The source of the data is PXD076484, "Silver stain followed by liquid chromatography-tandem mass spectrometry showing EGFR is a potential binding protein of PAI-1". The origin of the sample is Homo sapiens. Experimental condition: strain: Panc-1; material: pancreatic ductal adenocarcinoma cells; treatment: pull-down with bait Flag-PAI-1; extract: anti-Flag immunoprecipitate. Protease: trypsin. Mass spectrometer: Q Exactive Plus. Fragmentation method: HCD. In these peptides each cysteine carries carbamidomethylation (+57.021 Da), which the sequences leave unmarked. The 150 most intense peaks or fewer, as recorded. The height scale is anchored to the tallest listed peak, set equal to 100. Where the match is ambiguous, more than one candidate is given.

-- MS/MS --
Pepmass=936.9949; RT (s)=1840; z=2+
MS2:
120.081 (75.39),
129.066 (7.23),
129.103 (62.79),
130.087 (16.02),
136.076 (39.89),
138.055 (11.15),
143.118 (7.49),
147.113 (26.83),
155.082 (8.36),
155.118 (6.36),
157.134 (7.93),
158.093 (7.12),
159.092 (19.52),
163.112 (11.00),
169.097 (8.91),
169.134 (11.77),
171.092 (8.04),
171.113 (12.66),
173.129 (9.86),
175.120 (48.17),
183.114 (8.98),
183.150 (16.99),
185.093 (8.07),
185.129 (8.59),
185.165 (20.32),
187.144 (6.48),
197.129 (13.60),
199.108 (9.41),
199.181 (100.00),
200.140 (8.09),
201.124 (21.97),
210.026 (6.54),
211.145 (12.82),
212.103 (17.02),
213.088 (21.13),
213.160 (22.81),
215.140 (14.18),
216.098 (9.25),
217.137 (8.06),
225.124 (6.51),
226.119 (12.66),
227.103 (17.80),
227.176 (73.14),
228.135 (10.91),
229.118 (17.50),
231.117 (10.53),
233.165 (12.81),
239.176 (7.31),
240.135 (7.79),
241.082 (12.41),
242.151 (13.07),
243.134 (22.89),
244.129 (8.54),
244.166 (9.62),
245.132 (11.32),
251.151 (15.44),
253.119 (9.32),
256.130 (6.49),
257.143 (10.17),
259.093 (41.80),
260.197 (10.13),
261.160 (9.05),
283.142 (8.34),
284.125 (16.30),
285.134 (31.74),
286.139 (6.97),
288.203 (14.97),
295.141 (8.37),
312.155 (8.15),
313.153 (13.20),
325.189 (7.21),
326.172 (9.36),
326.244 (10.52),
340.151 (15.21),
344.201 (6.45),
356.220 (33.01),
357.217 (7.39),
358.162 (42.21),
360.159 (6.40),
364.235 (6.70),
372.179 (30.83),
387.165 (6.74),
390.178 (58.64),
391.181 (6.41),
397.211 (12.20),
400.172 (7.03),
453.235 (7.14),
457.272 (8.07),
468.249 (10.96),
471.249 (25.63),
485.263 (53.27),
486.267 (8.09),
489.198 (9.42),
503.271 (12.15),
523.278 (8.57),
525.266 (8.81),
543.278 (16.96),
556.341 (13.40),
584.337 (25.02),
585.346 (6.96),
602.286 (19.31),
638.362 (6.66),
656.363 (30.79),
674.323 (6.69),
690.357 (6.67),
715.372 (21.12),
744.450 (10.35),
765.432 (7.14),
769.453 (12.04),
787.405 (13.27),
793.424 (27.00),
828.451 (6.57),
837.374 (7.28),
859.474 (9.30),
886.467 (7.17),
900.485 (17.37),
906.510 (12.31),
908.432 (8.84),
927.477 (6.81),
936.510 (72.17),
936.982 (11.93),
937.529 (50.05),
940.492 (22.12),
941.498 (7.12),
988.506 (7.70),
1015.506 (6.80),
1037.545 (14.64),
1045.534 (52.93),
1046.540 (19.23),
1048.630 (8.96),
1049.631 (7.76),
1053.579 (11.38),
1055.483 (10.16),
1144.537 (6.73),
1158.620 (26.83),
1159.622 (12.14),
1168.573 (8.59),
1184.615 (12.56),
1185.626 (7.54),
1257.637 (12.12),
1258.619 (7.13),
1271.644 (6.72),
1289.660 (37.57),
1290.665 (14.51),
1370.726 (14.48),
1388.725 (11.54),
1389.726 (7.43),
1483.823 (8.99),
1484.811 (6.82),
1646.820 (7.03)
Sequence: LIEEVMIGEDKLIHFS
Est. probability: 99%
Theoretical neutral mass: 1871.9703 Da; Share of listed intensity explained: 37%; Bond coverage: 13 of 15; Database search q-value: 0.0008; Organism: Homo sapiens
Assigned peaks: 253.119 is y2, 390.178 is y3, 503.271 is y4, 744.450 is y6, 859.474 is y7, 988.506 is y8, 1045.534 is y9, 523.278 is y9²⁺, 1158.620 is y10, 1289.660 is y11, 1388.725 is y12, 1646.820 is y14, 227.176 is b2, 356.220 is b3, 485.263 is b4, 584.337 is b5, 715.372 is b6, 828.451 is b7, 1257.637 is b11, 1370.726 is b12, 1483.823 is b13, 1271.644 is y11-H2O, 199.181 is a2, 340.151 is int(EEV-H2O), 344.201 is int(VMI), 357.217 is int(DKL), 358.162 is int(EEV), 360.159 is int(EVM), 364.235 is int(LIH), 372.179 is int(IEE), 471.249 is int(IEEV), 120.081 is Imm-F, 391.181 is y3+i, 486.267 is b4+i, 585.346 is b5+i, 1046.540 is y9+i, 1159.622 is y10+i, 1290.665 is y11+i, 1389.726 is y12+i